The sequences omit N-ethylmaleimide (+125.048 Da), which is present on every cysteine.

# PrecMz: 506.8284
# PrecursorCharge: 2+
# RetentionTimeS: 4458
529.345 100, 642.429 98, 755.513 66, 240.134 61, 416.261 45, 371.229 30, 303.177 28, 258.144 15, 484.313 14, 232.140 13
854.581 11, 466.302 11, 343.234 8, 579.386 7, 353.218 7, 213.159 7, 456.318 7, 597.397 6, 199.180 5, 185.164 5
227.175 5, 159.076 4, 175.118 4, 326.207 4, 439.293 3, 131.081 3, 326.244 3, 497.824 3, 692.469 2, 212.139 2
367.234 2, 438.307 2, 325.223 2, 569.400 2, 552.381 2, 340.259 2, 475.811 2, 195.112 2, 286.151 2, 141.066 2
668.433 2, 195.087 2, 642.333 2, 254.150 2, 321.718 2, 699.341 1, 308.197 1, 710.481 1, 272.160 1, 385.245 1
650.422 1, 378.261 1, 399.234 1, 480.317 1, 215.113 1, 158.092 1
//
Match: GTVLILLAGR (confidence 99%)
Chemical formula: C46H85N13O12
Calculated monoisotopic mass: 1011.6441 Da
Precursor mass error: -1.8 ppm
Precursor neutral mass: 1011.642 Da
Explained peaks:
a2	131.08
b2-H2O	141.07
y1-NH3	158.09
b2	159.08
y1	175.12
int VL-CO	185.16
int LI-CO	199.18
int VL	213.16
y2-NH3	215.11
int LI	227.18
y2	232.14
b3-H2O	240.13
b3	258.14
y3-NH3	286.15
y3	303.18
y6 2+	321.72
int VLI	326.24
int LIL	340.26
a4	343.23
b4-H2O	353.22
b4	371.23
y7 2+	378.26
y4-NH3	399.23
y4	416.26
a5	456.32
b5-H2O	466.30
b5	484.31
precursor-H2O 2+	497.82
y5	529.35
a6	569.40
b6-H2O	579.39
b6	597.40
y6	642.43
b7-H2O	692.47
b7	710.48
y7	755.51
y8	854.58

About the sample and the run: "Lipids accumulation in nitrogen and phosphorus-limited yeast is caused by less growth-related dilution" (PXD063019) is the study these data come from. Species listed for the study: Yarrowia lipolytica and Rhodotorula toruloides. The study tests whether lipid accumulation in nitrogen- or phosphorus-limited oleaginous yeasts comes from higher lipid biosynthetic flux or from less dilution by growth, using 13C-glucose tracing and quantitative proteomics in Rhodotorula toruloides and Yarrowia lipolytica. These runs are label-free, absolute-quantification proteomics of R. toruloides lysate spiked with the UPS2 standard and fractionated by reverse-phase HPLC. The sample: strain: IFO0880; material: cells; method: label-free data-dependent acquisition, Orbitrap Fusion Lumos. Protein digestion was performed with trypsin. Fragment ions were generated by HCD.